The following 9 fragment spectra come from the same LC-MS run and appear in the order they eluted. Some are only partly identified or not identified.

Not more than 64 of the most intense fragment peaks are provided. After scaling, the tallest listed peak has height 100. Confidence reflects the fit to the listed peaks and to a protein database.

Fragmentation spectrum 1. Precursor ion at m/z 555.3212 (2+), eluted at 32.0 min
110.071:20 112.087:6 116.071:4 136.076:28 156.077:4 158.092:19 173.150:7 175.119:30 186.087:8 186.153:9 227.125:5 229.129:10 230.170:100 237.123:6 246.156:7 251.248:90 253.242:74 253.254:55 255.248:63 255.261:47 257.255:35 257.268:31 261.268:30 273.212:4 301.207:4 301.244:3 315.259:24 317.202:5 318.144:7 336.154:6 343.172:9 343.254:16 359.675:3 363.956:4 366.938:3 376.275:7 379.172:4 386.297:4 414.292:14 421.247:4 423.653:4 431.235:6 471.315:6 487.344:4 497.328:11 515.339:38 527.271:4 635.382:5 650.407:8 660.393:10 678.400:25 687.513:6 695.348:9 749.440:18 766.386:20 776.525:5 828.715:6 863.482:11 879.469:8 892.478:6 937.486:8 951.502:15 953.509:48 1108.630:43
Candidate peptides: {"(tmt)-IATYANAR with an M+1 precursor": "near certain, 99%"}
From protein: H(+)-exporting diphosphatase (KIW84_041225, A0A9D4X9E0)
Protein positions: 163-170
Order not fixed by the main ion series: none
Fragment ions: 175.119 = y1+; 246.156 = y2+; 431.235 = y4+; 695.348 = y6+; 766.386 = y7+; 343.254 = b1+; 414.292 = b2+; 515.339 = b3+; 678.400 = b4+; 749.440 = b5+; 863.482 = b6+; 158.092 = y1-NH3+; 229.129 = y2-NH3+; 343.172 = y3-NH3+; 497.328 = b3-H2O+; 660.393 = b4-H2O+; 315.259 = a1+; 386.297 = a2+; 487.344 = a3+; 650.407 = a4+; 1108.630 = prec+; 318.144 = int. ATY-H2O; 336.154 = int. ATY; 112.087 = immonium R-NH3; 136.076 = immonium Y; 230.170 = whole tag

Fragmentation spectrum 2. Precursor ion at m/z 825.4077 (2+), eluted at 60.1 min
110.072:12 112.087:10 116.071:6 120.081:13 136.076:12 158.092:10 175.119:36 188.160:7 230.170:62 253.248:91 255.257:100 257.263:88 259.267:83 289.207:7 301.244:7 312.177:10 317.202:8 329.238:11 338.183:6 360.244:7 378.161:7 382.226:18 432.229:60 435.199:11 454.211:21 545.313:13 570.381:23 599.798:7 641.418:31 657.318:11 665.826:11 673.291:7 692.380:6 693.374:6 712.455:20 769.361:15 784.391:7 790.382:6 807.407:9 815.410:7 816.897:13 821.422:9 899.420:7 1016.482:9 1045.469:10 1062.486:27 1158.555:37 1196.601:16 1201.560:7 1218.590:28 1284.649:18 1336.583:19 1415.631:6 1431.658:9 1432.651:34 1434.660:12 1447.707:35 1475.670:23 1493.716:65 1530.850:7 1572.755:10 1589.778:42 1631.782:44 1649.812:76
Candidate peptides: {"(tmt)-SDLFENLQNYR plus a sodium ion in place of a proton (+21.982 Da), site not determined": "very likely, 90%"}
Fragment ions: 175.119 = y1+; 338.183 = y2+; 693.374 = y5+; 807.407 = y6+; 1218.590 = y9+; 317.202 = b1+; 432.229 = b2+; 545.313 = b3+; 692.380 = b4+; 158.092 = y1-NH3+; 435.199 = y3-NH3+; 790.382 = y6-NH3+; 1201.560 = y9-NH3+; 289.207 = a1+; 816.897 = prec-NH3++; 1649.812 = prec+; 112.087 = immonium R-NH3; 120.081 = immonium F; 136.076 = immonium Y; 230.170 = whole tag

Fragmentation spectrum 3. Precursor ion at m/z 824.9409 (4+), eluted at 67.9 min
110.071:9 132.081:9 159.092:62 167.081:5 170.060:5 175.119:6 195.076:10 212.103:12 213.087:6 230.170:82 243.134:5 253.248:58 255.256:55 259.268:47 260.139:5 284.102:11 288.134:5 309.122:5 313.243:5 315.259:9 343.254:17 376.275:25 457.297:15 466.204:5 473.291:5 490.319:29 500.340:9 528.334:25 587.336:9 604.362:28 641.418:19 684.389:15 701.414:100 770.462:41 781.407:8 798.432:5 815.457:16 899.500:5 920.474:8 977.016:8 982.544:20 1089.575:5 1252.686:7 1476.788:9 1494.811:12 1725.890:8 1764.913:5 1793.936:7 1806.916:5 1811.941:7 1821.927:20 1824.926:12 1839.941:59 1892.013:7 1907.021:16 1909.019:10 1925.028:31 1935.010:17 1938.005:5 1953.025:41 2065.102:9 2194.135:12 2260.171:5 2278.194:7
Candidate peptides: no confident match

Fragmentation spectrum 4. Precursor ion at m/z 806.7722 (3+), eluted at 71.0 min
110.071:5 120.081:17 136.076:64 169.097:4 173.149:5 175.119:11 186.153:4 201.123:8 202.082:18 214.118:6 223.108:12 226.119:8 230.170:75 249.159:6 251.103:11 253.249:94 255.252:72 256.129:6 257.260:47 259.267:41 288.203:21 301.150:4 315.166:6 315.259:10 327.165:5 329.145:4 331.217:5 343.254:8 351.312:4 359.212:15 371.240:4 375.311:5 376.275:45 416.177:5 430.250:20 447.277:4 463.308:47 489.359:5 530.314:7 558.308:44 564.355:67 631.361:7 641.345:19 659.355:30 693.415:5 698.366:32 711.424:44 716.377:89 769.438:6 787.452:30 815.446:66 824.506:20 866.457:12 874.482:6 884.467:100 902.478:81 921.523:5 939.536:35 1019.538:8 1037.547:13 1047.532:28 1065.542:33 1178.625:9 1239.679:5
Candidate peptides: {"(tmt)-EAQTGVSYISNVDLFTSK(tmt) with an M+1 precursor": "near certain, 98%"}
From protein: Fe2OG dioxygenase domain-containing protein (KIW84_061262, A0A9D4W1Y6)
Protein positions: 131-148
Order not fixed by the main ion series: S10-V12
Fragment ions: 376.275 = y1+; 463.308 = y2+; 564.355 = y3+; 711.424 = y4+; 824.506 = y5+; 939.536 = y6+; 1239.679 = y9+; 359.212 = b1+; 430.250 = b2+; 558.308 = b3+; 659.355 = b4+; 716.377 = b5+; 815.446 = b6+; 902.478 = b7+; 1065.542 = b8+; 1178.625 = b9+; 693.415 = y4-H2O+; 921.523 = y6-H2O+; 641.345 = b4-H2O+; 698.366 = b5-H2O+; 884.467 = b7-H2O+; 1047.532 = b8-H2O+; 331.217 = a1+; 530.314 = a3+; 631.361 = a4+; 787.452 = a6+; 874.482 = a7+; 1037.547 = a8+; 201.123 = int. IS; 202.082 = int. SN; 214.118 = int. NV; 223.108 = int. SY-CO; 251.103 = int. SY; 301.150 = int. AQT; 315.166 = int. ISN; 329.145 = int. NVD; 416.177 = int. SNVD; 120.081 = immonium F; 136.076 = immonium Y; 230.170 = whole tag

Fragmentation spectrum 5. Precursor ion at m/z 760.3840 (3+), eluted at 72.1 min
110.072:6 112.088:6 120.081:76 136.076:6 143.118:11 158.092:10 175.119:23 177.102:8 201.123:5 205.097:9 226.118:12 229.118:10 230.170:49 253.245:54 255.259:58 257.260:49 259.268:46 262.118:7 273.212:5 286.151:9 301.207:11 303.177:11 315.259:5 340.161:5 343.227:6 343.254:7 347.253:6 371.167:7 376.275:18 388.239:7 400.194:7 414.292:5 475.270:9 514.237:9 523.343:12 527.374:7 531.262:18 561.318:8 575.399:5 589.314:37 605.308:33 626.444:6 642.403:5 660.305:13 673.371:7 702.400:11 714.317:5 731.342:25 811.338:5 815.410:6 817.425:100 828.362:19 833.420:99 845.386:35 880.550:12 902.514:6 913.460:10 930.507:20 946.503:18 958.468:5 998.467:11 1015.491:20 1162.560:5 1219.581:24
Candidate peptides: no reliable match

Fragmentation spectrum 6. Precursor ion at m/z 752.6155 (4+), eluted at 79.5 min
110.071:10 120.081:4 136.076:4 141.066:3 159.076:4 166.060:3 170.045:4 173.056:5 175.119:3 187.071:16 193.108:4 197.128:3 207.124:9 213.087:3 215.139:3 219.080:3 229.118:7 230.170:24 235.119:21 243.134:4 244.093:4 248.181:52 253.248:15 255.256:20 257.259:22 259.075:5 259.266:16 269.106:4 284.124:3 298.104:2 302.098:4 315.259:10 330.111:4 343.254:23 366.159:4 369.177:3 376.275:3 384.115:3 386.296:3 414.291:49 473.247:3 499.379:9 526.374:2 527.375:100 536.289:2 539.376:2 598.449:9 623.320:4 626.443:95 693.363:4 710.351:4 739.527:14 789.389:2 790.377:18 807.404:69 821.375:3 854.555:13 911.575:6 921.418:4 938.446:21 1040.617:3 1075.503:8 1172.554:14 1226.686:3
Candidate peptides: {"[+229.1629]-IALVIDGEGELEMAC[+45.9877]PHMPSSSSNSR with an M+2 precursor": "very likely, 90%"}
From protein: p54 protein (p54, O49927)
Protein positions: 348-373
Fragment ions: 175.119 = y1+; 821.375 = y8+; 343.254 = b1+; 414.291 = b2+; 527.375 = b3+; 626.443 = b4+; 739.527 = b5+; 854.555 = b6+; 911.575 = b7+; 1040.617 = b8+; 1226.686 = b10+; 315.259 = a1+; 386.296 = a2+; 499.379 = a3+; 598.449 = a4+; 159.076 = int. GE-CO; 173.056 = int. DG; 187.071 = int. GE; 207.124 = int. PH-CO; 215.139 = int. EL-CO; 229.118 = int. ID; 235.119 = int. PH; 243.134 = int. EL; 244.093 = int. GEG; 269.106 = int. HM; 302.098 = int. DGE; 366.159 = int. PHM; 384.115 = int. C[+45.9877]PH; 110.071 = immonium H; 230.170 = whole tag

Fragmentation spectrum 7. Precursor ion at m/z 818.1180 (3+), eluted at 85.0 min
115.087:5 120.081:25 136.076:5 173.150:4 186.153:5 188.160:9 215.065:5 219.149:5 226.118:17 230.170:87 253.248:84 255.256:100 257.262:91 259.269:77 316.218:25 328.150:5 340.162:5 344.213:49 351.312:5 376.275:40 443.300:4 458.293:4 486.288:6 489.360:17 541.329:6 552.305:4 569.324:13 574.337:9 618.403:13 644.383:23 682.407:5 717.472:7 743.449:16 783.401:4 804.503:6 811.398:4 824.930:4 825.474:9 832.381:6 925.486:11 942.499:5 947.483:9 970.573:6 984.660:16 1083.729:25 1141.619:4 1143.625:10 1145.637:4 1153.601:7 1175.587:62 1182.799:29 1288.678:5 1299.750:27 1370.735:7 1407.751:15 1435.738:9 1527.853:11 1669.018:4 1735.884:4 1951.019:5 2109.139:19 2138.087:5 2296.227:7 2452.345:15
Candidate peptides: {"(tmt)-NPQLQDLDIFVNSVEIK(tmt) plus a sodium ion in place of a proton (+21.982 Da), site not determined": "very likely, 90%"}
Fragment ions: 376.275 = y1+; 489.360 = y2+; 618.403 = y3+; 717.472 = y4+; 804.503 = y5+; 1527.853 = y11+; 2109.139 = y16+; 344.213 = b1+; 569.324 = b3+; 682.407 = b4+; 925.486 = b6+; 1175.587 = b8+; 1288.678 = b9+; 1435.738 = b10+; 1735.884 = b13+; 574.337 = y8-NH3++; 316.218 = a1+; 541.329 = a3+; 1407.751 = a10+; 2452.345 = prec+; 120.081 = immonium F; 230.170 = whole tag

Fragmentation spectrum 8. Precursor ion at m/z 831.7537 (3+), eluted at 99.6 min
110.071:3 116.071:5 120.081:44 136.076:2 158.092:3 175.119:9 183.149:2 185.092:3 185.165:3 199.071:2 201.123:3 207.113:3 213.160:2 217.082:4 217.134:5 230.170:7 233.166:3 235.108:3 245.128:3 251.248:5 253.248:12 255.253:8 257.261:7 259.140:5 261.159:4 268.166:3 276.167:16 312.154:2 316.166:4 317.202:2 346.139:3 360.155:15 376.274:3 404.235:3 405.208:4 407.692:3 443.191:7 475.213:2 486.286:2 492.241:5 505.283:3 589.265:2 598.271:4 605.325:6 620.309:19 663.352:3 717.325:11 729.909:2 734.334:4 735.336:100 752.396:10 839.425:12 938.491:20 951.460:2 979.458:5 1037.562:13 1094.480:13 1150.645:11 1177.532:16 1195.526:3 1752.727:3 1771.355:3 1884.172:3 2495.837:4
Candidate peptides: {"(tmt)-SSTDDPFDTFLVVSFISETR with an M+1 precursor": "near certain, 99%"}
From protein: DNA damage-binding protein 1 (KIW84_071575, A0A9D4VKK3)
Protein positions: 407-426
Order not fixed by the main ion series: P6-F7
Fragment ions: 175.119 = y1+; 276.167 = y2+; 405.208 = y3+; 492.241 = y4+; 605.325 = y5+; 752.396 = y6+; 839.425 = y7+; 938.491 = y8+; 1037.562 = y9+; 1150.645 = y10+; 317.202 = b1+; 404.235 = b2+; 505.283 = b3+; 620.309 = b4+; 735.336 = b5+; 979.458 = b7+; 1094.480 = b8+; 1195.526 = b9+; 158.092 = y1-NH3+; 259.140 = y2-NH3+; 475.213 = y4-NH3+; 717.325 = b5-H2O+; 951.460 = a7+; 185.165 = int. LV-CO; 199.071 = int. TD-H2O; 201.123 = int. IS; 207.113 = int. SF-CO; 213.160 = int. LV; 217.082 = int. TD; 217.134 = int. PF-CO; 233.166 = int. FL-CO; 235.108 = int. SF; 245.128 = int. PF; 261.159 = int. FL; 360.155 = int. DPF; 120.081 = immonium F; 230.170 = whole tag

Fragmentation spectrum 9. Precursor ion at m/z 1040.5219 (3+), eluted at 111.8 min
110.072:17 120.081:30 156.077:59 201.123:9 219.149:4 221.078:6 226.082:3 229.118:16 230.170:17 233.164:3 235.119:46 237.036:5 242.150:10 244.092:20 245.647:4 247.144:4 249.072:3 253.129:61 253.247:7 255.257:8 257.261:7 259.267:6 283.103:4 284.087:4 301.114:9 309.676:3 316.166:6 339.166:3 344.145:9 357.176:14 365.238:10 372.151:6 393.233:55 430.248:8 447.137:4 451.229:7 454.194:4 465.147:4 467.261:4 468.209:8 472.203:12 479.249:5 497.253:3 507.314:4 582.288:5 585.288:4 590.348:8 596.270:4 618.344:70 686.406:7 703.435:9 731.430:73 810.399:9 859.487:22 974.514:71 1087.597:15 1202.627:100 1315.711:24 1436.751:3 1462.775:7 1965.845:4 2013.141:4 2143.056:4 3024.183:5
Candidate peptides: {"[+229.1629]-YPQLQDLDLFVSC[+45.9877]VEINEGALMLPH": "very likely, 90%"}
Fragment ions: 156.077 = y1+; 253.129 = y2+; 497.253 = y4+; 393.233 = b1+; 618.344 = b3+; 731.430 = b4+; 859.487 = b5+; 974.514 = b6+; 1087.597 = b7+; 1202.627 = b8+; 1315.711 = b9+; 1462.775 = b10+; 235.119 = y2-H2O+; 365.238 = a1+; 590.348 = a3+; 703.435 = a4+; 201.123 = int. DL-CO; 219.149 = int. FV-CO; 221.078 = int. C[+45.9877]V-CO; 229.118 = int. DL; 237.036 = int. SC[+45.9877]; 242.150 = int. QL; 244.092 = int. QD; 247.144 = int. FV; 249.072 = int. C[+45.9877]V; 283.103 = int. NEG-H2O; 301.114 = int. NEG; 344.145 = int. DLD; 357.176 = int. LQD; 372.151 = int. NEGA; 465.147 = int. SC[+45.9877]VE; 467.261 = int. PQLQ; 472.203 = int. QDLD; 582.288 = int. PQLQD; 110.072 = immonium H; 120.081 = immonium F; 230.170 = whole tag

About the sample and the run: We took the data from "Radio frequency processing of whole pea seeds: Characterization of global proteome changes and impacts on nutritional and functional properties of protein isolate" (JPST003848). Origin (species): Lathyrus oleraceus subsp. oleraceus. Conditions of this sample: material: seed protein isolate. Proteins were digested with trypsin. These spectra were measured on Q Exactive.